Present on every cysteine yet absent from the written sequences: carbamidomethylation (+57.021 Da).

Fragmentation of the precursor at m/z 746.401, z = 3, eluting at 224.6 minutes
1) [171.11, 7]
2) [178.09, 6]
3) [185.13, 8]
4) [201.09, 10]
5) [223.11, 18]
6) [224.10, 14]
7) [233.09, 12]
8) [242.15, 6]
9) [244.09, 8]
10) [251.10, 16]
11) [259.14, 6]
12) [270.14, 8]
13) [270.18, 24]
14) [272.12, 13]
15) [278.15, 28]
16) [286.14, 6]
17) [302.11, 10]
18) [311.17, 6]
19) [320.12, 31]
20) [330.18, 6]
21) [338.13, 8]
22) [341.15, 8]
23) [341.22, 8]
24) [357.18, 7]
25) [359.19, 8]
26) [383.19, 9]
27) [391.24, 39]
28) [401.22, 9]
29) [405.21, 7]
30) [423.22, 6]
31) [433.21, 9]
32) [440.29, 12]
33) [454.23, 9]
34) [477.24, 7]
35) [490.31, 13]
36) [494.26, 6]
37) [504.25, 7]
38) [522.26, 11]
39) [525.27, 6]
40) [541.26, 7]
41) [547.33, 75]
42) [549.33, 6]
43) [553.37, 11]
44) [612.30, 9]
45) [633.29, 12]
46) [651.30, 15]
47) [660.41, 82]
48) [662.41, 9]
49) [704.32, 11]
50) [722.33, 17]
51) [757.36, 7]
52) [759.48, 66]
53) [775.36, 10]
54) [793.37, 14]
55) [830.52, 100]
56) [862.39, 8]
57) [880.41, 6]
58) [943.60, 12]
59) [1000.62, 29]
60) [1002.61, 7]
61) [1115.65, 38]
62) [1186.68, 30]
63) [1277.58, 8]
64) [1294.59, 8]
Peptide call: YSSLAEAASK(+43.01)ADGLAVIGVLMK
Confidence: very high, 99%
Calculated monoisotopic mass: 2236.1773 Da
Explained intensity: 84%
Measured neutral mass: 2236.181 Da
What each peak is: 171.11 = GL internal | 185.13 = LA internal | 201.09 = AE internal | 223.11 = a2 | 233.09 = b2-H2O | 242.15 = GLA internal | 244.09 = ADG internal | 251.10 = b2 | 259.14 = SK(+43.01) internal | 270.18 = VIG internal | 272.12 = AEA internal | 278.15 = y2 | 286.14 = DGL internal | 320.12 = b3-H2O | 330.18 = ASK(+43.01) internal | 338.13 = b3 | 341.22 = GLAV internal | 357.18 = ADGL internal | 359.19 = SSLA internal | 391.24 = y3 | 401.22 = GVLM internal | 433.21 = b4-H2O | 490.31 = y4 | 494.26 = a5 | 504.25 = b5-H2O | 522.26 = b5 | 547.33 = y5 | 633.29 = b6-H2O | 651.30 = b6 | 660.41 = y6 | 704.32 = b7-H2O | 722.33 = b7 | 759.48 = y7 | 775.36 = b8-H2O | 793.37 = b8 | 830.52 = y8 | 862.39 = b9-H2O | 880.41 = b9 | 943.60 = y9 | 1000.62 = y10 | 1115.65 = y11 | 1186.68 = y12 | 1294.59 = b13

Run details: The specimen is from Homo sapiens. The sample: strain: LoVo. The digestion used trypsin. Peptides were fragmented with HCD.